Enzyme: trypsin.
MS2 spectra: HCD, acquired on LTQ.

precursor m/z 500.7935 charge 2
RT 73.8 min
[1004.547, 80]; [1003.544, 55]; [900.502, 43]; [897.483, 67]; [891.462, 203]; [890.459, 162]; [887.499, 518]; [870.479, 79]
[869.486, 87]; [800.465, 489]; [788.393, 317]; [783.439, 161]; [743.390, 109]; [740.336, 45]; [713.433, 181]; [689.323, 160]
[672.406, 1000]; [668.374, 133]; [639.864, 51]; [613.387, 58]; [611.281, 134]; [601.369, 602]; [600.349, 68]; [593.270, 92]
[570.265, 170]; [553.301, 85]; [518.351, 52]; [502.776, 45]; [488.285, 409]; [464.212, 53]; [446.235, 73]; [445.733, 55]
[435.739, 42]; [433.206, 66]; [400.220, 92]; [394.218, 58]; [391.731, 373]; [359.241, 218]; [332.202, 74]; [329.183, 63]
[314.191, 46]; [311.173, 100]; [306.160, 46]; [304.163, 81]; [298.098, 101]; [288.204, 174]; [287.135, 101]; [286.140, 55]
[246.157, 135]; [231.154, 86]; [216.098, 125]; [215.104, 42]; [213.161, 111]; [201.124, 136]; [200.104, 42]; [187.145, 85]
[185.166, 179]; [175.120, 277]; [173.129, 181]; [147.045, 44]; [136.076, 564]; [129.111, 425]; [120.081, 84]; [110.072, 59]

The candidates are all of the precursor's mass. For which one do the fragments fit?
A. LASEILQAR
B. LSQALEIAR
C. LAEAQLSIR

Pick B, LSQALEIAR.

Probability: 0.99
Ions assigned: [(173.129, "a2"), (175.120, "y1"), (200.104, "internal QA"), (201.124, "b2"), (216.098, "internal SQ"), (246.157, "y2"), (287.135, "internal SQA"), (311.173, "b3-H2O"), (329.183, "b3"), (359.241, "y3"), (391.731, "y7-H2O++"), (400.220, "b4"), (435.739, "y8-NH3++"), (488.285, "y4"), (601.369, "y5"), (672.406, "y6"), (783.439, "y7-NH3"), (800.465, "y7"), (869.486, "y8-H2O"), (870.479, "y8-NH3"), (887.499, "y8")]